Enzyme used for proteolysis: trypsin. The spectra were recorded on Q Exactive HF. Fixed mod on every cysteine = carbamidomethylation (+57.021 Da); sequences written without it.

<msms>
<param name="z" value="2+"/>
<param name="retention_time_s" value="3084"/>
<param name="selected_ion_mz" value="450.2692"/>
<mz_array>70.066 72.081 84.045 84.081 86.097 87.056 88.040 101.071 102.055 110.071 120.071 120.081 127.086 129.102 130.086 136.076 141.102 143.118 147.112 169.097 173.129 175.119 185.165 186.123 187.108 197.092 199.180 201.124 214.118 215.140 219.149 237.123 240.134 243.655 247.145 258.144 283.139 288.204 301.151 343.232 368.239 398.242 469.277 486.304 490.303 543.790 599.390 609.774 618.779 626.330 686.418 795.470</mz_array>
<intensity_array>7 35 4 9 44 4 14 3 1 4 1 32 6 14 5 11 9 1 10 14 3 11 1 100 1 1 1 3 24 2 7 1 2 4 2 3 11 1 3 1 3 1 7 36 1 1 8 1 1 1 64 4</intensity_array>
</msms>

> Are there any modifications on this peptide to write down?
The answer is no.

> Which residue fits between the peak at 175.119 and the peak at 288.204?
The observed gap, 113.085, agrees with the residue mass of leucine or isoleucine (L/I), 113.084.

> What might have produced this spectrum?
NVSLPTLR
Est. probability: 99%

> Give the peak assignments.
Imm-P (70.07), Imm-V (72.08), Imm-L/I (86.10), a1 (87.06), internal VS-18 (169.10), internal SL-28 (173.13), y1 (175.12), a2 (186.12), internal VS (187.11), b2-17 (197.09), internal SL (201.12), b2 (214.12), internal TL (215.14), y4^2 (243.66), b3-18 (283.14), y2 (288.20), b3 (301.15), y4-17 (469.28), y4 (486.30), y5 (599.39), y6 (686.42)

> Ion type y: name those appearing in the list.
y1, y2, y4, y5 and y6.